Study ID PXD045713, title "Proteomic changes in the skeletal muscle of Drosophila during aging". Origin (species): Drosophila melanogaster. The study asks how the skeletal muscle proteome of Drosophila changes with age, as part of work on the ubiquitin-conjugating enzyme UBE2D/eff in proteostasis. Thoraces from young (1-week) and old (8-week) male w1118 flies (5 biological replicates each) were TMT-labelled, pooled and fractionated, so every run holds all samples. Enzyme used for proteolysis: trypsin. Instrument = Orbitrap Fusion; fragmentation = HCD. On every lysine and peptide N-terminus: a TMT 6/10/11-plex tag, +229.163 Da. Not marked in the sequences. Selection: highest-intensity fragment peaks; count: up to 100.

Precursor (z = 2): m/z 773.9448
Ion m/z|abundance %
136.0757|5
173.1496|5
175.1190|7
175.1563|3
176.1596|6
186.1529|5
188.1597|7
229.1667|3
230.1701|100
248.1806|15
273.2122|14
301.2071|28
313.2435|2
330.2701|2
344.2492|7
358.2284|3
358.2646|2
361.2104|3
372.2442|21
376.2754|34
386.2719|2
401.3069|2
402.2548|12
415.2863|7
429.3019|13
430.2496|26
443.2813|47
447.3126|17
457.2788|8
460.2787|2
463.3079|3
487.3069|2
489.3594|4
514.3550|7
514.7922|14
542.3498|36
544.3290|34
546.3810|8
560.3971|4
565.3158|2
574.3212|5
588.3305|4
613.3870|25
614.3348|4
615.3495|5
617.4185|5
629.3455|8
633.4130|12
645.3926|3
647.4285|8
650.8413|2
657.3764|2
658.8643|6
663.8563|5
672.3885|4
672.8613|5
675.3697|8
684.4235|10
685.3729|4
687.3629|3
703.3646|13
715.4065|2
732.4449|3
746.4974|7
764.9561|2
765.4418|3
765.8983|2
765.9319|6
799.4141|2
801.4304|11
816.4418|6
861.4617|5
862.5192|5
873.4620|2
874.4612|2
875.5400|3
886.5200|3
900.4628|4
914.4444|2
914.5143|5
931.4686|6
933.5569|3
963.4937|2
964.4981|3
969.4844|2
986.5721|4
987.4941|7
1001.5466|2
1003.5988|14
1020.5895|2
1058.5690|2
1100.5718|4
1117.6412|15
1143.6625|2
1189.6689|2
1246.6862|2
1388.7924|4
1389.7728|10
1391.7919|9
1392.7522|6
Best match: AEPSASQSIAK, probability 99%
Molecular formula: C61[13C]8H117N15[15N]2O22
Precursor mass error: -1.1 ppm
Matched intensity: 37%
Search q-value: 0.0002
Source protein: non-specific serine/threonine protein kinase (msn, Q9W002)
Order not shown by the fragments: S6-Q7
Assignments: y(1) = 376.28; y(2) = 447.31; y(3) = 560.40; y(4) = 647.43; y(6) = 862.52; y(7) = 933.56; y(8) = 1020.59; y(9) = 1117.64; y(10) = 1246.69; b(1) = 301.21; b(2) = 430.25; b(4) = 614.33; b(5) = 685.37; b(7) = 900.46; b(8) = 987.49; b(9) = 1100.57; y(1)-H2O = 358.26; y(2)-H2O = 429.30; b(8)-H2O = 969.48; a(1) = 273.21; a(2) = 402.25; a(5) = 657.38; cleaved tag = 230.17